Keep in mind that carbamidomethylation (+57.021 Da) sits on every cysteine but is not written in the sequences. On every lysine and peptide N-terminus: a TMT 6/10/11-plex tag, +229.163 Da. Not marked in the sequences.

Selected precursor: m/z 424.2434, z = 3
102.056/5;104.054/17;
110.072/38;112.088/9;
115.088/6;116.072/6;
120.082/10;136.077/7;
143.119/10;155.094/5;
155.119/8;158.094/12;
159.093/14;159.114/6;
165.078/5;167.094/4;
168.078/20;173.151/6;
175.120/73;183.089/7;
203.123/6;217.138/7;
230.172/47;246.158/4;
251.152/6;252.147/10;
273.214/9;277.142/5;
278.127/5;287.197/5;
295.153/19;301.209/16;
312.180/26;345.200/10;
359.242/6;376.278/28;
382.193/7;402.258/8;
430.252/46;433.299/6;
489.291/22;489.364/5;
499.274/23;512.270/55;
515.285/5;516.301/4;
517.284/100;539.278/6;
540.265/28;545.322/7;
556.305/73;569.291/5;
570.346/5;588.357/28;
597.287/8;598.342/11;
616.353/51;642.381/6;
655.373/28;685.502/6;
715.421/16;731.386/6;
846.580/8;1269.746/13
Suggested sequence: AESVVMIHR (99%)
Precursor mass error: +1.4 ppm
Protein: Ferredoxin--NADP reductase 2 (H16_A2592, Q0K8J6)
Residues: 199-207
Species: Cupriavidus necator
Neutral mass: 1269.708 Da
Labelled peaks: 517.284 [b(3)]; 556.305 [y(4)]; 175.120 [y(1)]; 616.353 [b(4)]; 230.172 [tag ion]; 430.252 [b(2)]; 110.072 [imm. H]; 655.373 [y(5)]; 588.357 [a(4)]; 312.180 [y(2)]; 499.274 [b(3)-18]; 489.291 [a(3)]; 295.153 [y(2)-17]; 104.054 [imm. M]; 301.209 [b(1)]; 715.421 [b(5)]; 158.094 [y(1)-17]; 598.342 [b(4)-18]; 273.214 [a(1)]; 112.088 [imm. R-17]; 402.258 [a(2)]; 382.193 [MIH internal]; 251.152 [IH internal]; 539.278 [y(4)-17]; 102.056 [imm. E]

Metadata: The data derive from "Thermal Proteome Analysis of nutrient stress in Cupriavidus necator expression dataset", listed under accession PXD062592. The sample originates from Cupriavidus necator H16. Experimental condition: strain: H16; material: cells. Proteolytic enzyme: trypsin. Instrument for these spectra: Q Exactive. Fragment m/z values are singly charged equivalents where a charge could be assigned, and as recorded otherwise.